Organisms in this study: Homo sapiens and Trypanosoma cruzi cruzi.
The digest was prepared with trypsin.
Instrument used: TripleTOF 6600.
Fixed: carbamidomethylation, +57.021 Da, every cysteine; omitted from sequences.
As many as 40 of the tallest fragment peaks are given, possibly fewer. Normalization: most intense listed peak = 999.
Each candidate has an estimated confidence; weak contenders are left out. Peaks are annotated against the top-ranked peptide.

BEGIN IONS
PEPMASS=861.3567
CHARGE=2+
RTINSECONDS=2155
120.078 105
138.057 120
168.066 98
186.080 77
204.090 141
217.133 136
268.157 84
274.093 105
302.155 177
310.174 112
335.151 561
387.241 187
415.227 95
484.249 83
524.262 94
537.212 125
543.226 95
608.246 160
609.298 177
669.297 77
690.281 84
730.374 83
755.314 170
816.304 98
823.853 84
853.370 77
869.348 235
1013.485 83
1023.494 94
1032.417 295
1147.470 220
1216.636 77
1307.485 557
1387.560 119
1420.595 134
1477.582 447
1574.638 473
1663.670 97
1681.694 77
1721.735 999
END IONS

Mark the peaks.
y(2) +CR at 335.151 | y(4) +SD at 537.212 | y(5) +A at 608.246 | y(6) +F at 755.314 | y(7) +N at 869.348 | y(8) +Y at 1032.417 | y(9) +D at 1147.470 | y(10) +C at 1307.485 | y(12) +GL at 1477.582 | y(13) +P at 1574.638 | b(3) +FPG at 302.155 | b(4) +L at 415.227 | b(6) +CD at 690.281 | b(7) +Y at 853.370 | b(12) at 1387.560 | a(2) at 217.133 | a(4) at 387.241 | int PGLCD at 543.226 | imm(F) at 120.078

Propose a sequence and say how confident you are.
FPGLCDYNFASDCR
Confidence in the match: 0.99

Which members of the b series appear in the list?
b3, b4, b6, b7 and b12.

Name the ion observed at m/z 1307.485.
m/z 1307.485 = y(10); the last 10 residues (CDYNFASDCR), charge 1+.